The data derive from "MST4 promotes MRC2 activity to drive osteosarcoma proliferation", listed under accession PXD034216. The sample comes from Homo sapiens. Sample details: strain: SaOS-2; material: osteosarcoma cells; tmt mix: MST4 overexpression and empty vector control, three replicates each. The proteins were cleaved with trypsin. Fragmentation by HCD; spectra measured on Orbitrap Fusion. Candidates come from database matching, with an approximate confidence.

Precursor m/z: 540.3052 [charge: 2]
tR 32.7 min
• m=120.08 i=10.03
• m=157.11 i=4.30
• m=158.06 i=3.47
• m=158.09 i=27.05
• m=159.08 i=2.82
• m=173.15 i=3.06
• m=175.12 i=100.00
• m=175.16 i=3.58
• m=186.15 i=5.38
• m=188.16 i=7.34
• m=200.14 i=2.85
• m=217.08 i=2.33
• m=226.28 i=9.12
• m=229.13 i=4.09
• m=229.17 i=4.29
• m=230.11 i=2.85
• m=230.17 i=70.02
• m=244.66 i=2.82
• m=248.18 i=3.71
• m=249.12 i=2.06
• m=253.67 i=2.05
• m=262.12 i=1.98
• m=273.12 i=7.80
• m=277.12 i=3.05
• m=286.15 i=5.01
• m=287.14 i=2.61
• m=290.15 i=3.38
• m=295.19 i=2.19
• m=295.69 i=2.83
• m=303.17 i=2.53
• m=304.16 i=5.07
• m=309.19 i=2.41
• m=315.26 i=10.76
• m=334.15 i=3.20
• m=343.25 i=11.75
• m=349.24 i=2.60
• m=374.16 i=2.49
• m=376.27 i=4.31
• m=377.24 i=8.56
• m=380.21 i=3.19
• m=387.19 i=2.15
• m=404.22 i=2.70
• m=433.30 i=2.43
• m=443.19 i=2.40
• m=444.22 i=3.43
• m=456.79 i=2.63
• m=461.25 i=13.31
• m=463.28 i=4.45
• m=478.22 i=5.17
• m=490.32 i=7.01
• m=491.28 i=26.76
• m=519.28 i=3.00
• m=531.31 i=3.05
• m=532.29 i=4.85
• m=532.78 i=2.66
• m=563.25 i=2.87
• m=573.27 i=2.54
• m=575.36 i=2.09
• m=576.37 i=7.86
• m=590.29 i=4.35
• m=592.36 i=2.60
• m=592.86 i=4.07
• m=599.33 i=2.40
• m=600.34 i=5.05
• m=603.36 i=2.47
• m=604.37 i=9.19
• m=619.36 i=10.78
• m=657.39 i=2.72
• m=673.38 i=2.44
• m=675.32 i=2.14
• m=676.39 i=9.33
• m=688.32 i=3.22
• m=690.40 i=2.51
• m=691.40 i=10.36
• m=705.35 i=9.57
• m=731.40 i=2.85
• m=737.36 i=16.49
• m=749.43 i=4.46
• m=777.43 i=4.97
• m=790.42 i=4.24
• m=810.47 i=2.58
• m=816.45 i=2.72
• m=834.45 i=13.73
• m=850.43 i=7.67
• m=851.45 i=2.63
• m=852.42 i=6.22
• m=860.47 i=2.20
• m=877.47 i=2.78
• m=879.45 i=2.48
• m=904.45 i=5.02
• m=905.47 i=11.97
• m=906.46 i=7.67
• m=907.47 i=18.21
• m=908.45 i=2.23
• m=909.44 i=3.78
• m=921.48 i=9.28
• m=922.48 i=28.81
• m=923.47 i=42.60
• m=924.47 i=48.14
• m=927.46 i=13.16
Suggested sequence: (tmt)-LFEGTGAR
Confidence: 99%
Also possible: none close
Calculated monoisotopic mass: 1078.5974 Da | Matched intensity: 42% | Backbone bonds with an ion: 7 of 7 | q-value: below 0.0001 | Neutral mass: 1078.596 Da
What each peak is:
175.12  y1
303.17  y3
404.22  y4
461.25  y5
590.29  y6
737.36  y7
343.25  b1
490.32  b2
619.36  b3
777.43  b5
834.45  b6
157.11  y1-H2O
158.09  y1-NH3
229.13  y2-NH3
286.15  y3-NH3
387.19  y4-NH3
444.22  y5-NH3
287.14  y6-NH3++
816.45  b6-H2O
315.26  a1
749.43  a5
230.11  internal-TGA
120.08  imm F
230.17  tag ion